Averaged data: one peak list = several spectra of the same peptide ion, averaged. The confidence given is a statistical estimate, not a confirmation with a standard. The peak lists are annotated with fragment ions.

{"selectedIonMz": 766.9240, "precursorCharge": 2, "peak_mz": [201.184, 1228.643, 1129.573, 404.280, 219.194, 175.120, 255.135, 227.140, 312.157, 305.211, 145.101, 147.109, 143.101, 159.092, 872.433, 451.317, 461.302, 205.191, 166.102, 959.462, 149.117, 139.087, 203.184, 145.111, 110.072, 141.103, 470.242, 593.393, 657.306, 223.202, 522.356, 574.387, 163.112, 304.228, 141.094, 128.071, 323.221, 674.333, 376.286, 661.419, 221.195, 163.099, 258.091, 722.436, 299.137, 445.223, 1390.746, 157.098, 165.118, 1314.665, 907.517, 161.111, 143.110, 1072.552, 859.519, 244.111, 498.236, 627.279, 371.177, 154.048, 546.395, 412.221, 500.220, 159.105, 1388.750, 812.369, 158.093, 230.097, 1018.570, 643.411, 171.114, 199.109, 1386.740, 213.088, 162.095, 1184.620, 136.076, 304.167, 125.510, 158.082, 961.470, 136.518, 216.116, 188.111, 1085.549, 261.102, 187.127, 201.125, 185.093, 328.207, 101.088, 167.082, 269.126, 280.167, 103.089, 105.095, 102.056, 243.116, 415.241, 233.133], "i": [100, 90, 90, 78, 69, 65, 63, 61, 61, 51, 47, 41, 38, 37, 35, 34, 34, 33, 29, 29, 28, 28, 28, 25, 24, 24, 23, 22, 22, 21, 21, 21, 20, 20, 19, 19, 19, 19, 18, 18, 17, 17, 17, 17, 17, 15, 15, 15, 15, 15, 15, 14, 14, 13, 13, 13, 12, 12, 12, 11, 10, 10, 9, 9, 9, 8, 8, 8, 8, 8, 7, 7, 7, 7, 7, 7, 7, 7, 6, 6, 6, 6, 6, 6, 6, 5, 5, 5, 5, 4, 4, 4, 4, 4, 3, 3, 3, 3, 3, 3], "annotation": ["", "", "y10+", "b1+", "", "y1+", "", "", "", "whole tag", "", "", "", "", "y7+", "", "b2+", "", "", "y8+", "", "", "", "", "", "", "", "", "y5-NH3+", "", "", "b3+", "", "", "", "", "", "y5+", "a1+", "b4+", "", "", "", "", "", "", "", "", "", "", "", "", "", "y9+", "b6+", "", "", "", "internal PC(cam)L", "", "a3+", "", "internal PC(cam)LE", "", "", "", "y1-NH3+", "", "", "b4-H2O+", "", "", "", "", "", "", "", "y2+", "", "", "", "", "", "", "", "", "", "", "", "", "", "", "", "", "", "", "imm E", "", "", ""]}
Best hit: (itraq8)-VGLSPTPC(cam)LER (0.99)
PTMs: an iTRAQ 8-plex tag on the N-terminus and carbamidomethylation on C8
Chemical formula: C59[13C]7H113N18[15N]O20S
Bonds covered: 7 of 10
From protein: Leucine-responsive regulatory protein (lrp, P0ACJ0)

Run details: Sample species: Escherichia coli. Fragment ions were generated by HCD.